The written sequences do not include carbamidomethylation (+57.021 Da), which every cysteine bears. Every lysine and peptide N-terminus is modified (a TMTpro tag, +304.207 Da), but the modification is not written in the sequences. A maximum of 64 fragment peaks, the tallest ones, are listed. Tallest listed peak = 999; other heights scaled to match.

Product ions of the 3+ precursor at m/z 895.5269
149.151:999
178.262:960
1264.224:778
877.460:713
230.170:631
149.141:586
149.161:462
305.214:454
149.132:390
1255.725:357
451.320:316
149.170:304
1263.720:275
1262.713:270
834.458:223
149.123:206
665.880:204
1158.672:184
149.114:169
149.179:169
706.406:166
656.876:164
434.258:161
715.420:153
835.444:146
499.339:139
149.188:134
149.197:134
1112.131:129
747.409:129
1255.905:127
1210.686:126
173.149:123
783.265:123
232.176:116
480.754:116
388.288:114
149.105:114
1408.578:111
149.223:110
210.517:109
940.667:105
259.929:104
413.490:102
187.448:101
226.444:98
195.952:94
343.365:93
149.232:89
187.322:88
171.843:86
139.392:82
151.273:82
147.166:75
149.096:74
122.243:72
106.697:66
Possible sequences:
1. EKYEATVEENKK 0.99
Modifications: only the fixed ones; Elemental formula: C95[13C]28H202N20[15N]8O36; Precursor error: +1.9 ppm; Bonds covered: 6 of 11; From protein: c-Myc-binding protein (Mycbp, Q9EQS3); Taxon: Mus musculus
What each peak is: 305.214 whole tag, 434.258 b1, 451.320 y1, 499.339 y3^2, 656.876 b6-H2O^2, 665.880 b6^2, 706.406 b7-H2O^2, 715.420 b7^2, 835.444 b9-H2O^2, 1158.672 b4

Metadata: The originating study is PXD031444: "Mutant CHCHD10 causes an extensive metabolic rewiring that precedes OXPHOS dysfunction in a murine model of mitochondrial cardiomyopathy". The analysed material came from Mus musculus. Recorded for this sample: material: heart. Digested with trypsin. The instrument was Orbitrap Fusion Lumos, and the fragmentation method was HCD.